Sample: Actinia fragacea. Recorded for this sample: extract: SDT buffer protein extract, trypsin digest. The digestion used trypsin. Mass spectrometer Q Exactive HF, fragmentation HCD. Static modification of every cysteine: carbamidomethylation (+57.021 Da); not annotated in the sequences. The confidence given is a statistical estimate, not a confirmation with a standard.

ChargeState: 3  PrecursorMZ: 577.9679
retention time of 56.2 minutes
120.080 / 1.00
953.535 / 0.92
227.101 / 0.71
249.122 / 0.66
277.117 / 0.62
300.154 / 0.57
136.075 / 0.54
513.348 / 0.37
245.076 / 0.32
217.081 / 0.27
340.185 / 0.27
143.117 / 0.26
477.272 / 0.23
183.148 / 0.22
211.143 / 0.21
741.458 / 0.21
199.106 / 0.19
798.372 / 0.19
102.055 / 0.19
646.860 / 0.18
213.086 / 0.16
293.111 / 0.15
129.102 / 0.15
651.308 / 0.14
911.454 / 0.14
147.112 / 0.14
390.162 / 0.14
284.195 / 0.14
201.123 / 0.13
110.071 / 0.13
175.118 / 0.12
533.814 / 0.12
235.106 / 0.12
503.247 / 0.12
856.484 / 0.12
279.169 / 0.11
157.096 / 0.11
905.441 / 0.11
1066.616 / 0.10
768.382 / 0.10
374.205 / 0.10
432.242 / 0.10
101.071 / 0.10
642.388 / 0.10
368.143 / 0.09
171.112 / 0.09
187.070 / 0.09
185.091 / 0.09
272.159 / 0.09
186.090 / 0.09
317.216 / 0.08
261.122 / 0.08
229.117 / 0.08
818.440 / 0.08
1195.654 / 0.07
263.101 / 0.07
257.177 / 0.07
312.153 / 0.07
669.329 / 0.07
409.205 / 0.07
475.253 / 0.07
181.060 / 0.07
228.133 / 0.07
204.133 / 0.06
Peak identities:
E immonium: 102.06
F immonium: 120.08
Y immonium: 136.08
y(1): 175.12
internal-LP-CO: 183.15
internal-PD-CO: 185.09
internal-PE-CO: 199.11
internal-VE-CO: 201.12
internal-LP: 211.14
internal-PD: 213.09
internal-PE: 227.10
internal-VE: 229.12
a(2): 249.12
y(4)²⁺: 257.18
internal-YP: 261.12
b(2): 277.12
internal-EY: 293.11
internal-PDV: 312.15
internal-PEL: 340.19
internal-EYP: 390.16
y(8)²⁺: 477.27
internal-YPEL: 503.25
y(4): 513.35
y(9)²⁺: 533.81
y(5): 642.39
y(11)²⁺: 646.86
y(6): 741.46
y(7): 856.48
y(8): 953.54
y(9): 1066.62
y(10): 1195.65
Possible identities:
- FEYPELPDVEPLKR: 0.99
Elemental formula: C81H122N18O24
Monoisotopic mass: 1730.8879 Da
Mass error: -3.5 ppm
Backbone bonds with an ion: 10 of 13
Source protein: Natterin-4-like (LOC116306141, A0A6P8IY19)